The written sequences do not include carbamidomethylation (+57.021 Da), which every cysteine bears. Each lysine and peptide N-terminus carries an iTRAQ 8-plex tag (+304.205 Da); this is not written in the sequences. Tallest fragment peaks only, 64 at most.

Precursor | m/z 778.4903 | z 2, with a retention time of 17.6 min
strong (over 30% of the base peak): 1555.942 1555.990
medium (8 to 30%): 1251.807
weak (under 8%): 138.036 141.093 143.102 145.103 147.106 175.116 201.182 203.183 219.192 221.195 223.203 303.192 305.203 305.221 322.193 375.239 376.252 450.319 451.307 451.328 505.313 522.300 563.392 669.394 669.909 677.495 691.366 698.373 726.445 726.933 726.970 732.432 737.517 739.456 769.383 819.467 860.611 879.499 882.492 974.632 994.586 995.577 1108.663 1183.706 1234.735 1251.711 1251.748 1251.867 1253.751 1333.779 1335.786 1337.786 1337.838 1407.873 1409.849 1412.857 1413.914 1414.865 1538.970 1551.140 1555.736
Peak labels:
175.116 → y1
322.193 → y2
522.300 → y4
732.432 → y6
737.517 → b1
819.467 → y7
Candidate: KSPLTVFR
Confidence: strong, 90%
Modifications: only the fixed ones
Chemical formula: C58[13C]14H122N18[15N]2O17
Calculated mass: 1554.9707 Da
Mass error: -3.0 ppm
Matched intensity: 7%
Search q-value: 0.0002

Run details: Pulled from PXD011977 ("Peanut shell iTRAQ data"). Sampled organism(s): Arachis hypogaea. Conditions of this sample: run type: fraction series; material: shell; extract: high-pH reversed-phase peptide fraction; itraq channels: mixed treatment conditions. Protein cleavage by trypsin. Instrument for these spectra: TripleTOF 5600.